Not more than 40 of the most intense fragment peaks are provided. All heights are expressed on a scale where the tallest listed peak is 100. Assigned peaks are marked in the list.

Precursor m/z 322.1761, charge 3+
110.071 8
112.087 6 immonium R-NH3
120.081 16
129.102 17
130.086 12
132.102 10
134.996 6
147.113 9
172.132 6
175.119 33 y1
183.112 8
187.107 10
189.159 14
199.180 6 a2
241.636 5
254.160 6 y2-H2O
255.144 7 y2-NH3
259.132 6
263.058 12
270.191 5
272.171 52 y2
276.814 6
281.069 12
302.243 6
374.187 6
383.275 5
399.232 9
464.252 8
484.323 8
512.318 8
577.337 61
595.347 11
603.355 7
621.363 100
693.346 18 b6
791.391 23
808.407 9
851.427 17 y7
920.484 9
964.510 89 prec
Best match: LIIVTDPR with a calcium ion in place of two protons (+37.947 Da) (unlocalised)
Match probability: 0.35
Competing matches: another sequence or form [0.65]

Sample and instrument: Biological source: Saccharomycopsis capsularis. Sample details: strain: CBS5638; material: cells; time: 3 days (vegetative growth); medium: YPD agar. The protease used was trypsin. Analysis was carried out on Q Exactive. Fragment m/z values are singly charged equivalents where a charge could be assigned, and as recorded otherwise.